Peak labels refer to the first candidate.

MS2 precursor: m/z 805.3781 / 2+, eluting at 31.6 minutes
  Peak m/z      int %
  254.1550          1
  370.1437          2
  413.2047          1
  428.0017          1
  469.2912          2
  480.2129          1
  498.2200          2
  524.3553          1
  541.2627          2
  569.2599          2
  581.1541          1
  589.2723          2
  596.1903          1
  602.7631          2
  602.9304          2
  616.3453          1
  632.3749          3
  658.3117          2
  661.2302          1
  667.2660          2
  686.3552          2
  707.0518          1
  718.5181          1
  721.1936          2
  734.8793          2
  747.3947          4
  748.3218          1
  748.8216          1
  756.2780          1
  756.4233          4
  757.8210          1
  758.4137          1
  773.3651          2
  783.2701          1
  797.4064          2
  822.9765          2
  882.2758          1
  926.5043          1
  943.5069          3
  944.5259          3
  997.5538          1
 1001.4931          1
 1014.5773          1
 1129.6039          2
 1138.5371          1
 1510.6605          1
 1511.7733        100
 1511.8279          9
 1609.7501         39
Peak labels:
* 747.3947 = y6
* 632.3749 = y5
* 943.5069 = y8
* 498.2200 = b5-H3PO4
* 686.3552 = y12++
* 1129.6039 = y10
* 569.2599 = b6-H3PO4
* 596.1903 = b5
* 926.5043 = y8-NH3
* 1014.5773 = y9
Suggested sequence: AS(+79.97)LEDAPVDDLTRK - 0.90
Calculated mass: 1608.7396 Da
Mass error: +1.3 ppm
Intensity explained: 9%
Backbone bonds with an ion: 6 of 13
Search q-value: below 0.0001
Protein match: Zinc finger CCCH-type antiviral protein 1 (ZC3HAV1, Q7Z2W4)
Position in protein: 283-296
Protein's organism: Homo sapiens
Precursor neutral mass: 1608.742 Da
Order taken from the database: A1-S2, L3-E4, P7-V8, D10-K14

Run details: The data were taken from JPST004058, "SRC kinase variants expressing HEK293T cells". Sample organism: Homo sapiens. Experimental condition: strain: HEK293T; material: cell lysate; extract: TiO2 phosphopeptide enrichment. Proteins were proteolysed with trypsin.